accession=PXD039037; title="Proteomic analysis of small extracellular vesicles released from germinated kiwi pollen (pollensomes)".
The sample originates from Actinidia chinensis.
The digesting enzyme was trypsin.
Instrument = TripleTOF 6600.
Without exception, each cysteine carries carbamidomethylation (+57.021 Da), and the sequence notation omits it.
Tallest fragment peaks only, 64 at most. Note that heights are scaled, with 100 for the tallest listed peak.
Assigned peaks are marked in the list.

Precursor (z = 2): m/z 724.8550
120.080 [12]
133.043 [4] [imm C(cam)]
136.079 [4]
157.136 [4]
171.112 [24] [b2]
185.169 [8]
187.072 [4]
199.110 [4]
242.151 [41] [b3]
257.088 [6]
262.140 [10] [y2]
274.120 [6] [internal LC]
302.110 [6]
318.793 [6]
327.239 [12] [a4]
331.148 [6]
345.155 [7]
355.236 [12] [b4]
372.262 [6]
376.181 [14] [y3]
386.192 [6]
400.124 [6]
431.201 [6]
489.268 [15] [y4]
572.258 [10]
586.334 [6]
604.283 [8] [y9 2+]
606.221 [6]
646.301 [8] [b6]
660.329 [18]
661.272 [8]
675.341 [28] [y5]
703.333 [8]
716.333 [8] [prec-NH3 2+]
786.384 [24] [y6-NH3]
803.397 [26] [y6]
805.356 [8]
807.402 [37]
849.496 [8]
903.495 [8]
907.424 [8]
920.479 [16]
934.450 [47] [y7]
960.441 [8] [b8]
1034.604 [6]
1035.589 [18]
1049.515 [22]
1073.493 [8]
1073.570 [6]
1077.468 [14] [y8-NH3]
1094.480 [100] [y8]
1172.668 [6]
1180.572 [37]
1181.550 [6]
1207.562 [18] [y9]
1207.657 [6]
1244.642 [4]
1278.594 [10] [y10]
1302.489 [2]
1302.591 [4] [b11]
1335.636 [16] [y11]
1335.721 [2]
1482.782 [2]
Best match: LGALCMQWLNDK, 99%
Molecular formula: C63H101N17O18S2 | Mass error: +0.2 ppm | Intensity explained: 56% | Cleavages seen: 11 of 11 | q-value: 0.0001